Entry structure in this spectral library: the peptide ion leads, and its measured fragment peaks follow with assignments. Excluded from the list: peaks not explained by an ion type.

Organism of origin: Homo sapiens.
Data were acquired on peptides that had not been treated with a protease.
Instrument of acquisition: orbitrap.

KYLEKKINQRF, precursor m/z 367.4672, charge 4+
102.0556 245 imm E
120.0813 435 imm F
136.0760 999 imm Y
166.0867 52 y1+
275.1401 222 b2-NH3+
322.1887 225 y2+
388.2241 109 b3-NH3+
392.5688 59 y9+++
433.2202 235 y3-NH3+
443.7744 136 b7-NH3++
450.2456 319 y3+
458.7722 102 y7-NH3++
547.2599 49 y4-NH3+
564.2914 237 y4+
579.8358 78 y9-NH3++
660.3498 51 y5-NH3+
677.3748 295 y5+
805.4691 422 y6+
933.5638 507 y7+
1044.5994 497 y8-H2O+
1062.6050 481 y8+
1175.6860 424 y9+
1338.7520 469 y10+
How sure: 99%

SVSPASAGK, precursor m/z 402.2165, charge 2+
84.0816 123 imm K-NH3
129.1027 377 y1-H2O+
159.1132 826 a2+
187.1081 298 b2+
256.1296 31 b3-H2O+
274.1402 48 b3+
275.1723 36 y3+
362.2038 93 y4+
433.2415 91 y5+
511.2502 28 b6-H2O+
529.2637 36 b6+
530.2953 458 y6+
599.3167 37 y7-H2O+
617.3270 999 y7+
How sure: 99%

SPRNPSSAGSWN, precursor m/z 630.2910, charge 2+
87.0559 23 imm N
133.0610 220 y1+
159.0919 682 imm W
246.1237 45 SW-CO internal
274.1185 116 SW internal
302.1135 318 y2-NH3+
319.1404 229 y2+
341.1931 35 b3+
418.7042 16 b9-H2O++
427.7098 25 b9++
445.1821 14 y4-H2O+
455.2359 107 b4+
534.2294 17 y5+
552.2887 17 b5+
621.2634 10 y6+
639.3206 121 b6+
708.3427 19 b7-H2O+
726.3553 132 b7+
769.3989 60 a8+
779.3791 14 b8-H2O+
797.3917 268 b8+
805.3433 25 y8+
836.4020 13 b9-H2O+
854.4122 346 b9+
913.4491 193 a10+
923.4346 537 b10-H2O+
941.4442 999 b10+
1099.5244 187 a11+
1109.5144 130 b11-H2O+
1127.5208 203 b11+
How sure: 99%